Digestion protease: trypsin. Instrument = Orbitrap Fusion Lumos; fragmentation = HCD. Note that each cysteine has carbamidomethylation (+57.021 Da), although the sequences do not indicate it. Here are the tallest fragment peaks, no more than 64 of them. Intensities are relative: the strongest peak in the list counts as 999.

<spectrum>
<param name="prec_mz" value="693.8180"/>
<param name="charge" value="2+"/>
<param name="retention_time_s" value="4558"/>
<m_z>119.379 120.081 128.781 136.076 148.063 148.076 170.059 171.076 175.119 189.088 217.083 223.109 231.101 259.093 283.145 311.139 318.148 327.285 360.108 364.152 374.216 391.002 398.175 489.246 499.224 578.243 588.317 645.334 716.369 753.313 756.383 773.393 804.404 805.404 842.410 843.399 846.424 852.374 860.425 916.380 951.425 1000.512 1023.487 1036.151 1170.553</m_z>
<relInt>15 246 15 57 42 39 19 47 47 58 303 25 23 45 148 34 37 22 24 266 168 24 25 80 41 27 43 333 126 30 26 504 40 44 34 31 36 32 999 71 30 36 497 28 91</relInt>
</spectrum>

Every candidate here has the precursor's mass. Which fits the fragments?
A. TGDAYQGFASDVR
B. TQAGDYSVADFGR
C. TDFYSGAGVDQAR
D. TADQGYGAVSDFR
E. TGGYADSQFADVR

C

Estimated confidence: very strong
Annotation:
120.08  immonium F
136.08  immonium Y
175.12  y1
189.09  a2
217.08  b2
283.15  int FY-CO
311.14  int FY
364.15  b3
374.22  y3
398.18  int FYS
489.25  y4
588.32  y5
645.33  y6
716.37  y7
773.39  y8
842.41  y9-H2O
843.40  y9-NH3
860.43  y9
1023.49  y10
1170.55  y11